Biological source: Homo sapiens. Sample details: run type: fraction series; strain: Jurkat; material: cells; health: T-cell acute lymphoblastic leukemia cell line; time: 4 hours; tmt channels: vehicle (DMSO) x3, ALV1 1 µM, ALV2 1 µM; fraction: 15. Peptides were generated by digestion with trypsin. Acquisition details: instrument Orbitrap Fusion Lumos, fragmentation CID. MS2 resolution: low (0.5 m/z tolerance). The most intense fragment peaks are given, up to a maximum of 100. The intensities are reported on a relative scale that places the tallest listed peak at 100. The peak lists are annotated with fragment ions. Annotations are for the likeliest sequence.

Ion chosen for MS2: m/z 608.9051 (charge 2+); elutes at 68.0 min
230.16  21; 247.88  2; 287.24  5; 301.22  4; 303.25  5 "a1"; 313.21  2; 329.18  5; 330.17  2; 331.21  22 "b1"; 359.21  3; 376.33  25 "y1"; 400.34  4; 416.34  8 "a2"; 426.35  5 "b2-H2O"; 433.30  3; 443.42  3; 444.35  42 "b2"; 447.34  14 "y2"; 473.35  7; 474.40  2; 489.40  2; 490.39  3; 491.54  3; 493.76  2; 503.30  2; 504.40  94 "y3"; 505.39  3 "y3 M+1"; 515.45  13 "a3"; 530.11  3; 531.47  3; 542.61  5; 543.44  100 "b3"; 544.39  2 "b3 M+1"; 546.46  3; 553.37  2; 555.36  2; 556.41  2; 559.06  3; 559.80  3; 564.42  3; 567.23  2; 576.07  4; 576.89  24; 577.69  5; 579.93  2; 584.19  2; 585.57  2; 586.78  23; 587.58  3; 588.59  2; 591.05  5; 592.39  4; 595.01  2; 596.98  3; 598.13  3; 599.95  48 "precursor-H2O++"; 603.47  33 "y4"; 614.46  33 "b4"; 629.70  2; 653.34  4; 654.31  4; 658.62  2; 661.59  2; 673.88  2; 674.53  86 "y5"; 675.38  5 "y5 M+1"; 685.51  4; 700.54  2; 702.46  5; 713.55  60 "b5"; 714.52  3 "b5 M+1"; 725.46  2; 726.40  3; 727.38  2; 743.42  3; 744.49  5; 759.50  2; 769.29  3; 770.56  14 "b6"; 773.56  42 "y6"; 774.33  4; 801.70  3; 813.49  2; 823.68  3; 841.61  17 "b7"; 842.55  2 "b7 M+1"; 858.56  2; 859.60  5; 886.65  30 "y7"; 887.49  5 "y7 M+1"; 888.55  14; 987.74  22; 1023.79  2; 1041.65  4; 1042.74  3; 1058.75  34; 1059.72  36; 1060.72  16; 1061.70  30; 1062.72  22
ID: [TMT6plex]-TLVAVGAK[TMT6plex]
Estimated confidence: 0.99
Theoretical neutral mass: 1215.7957 Da; Error: -0.0 ppm; Backbone bonds with an ion: 7 of 7; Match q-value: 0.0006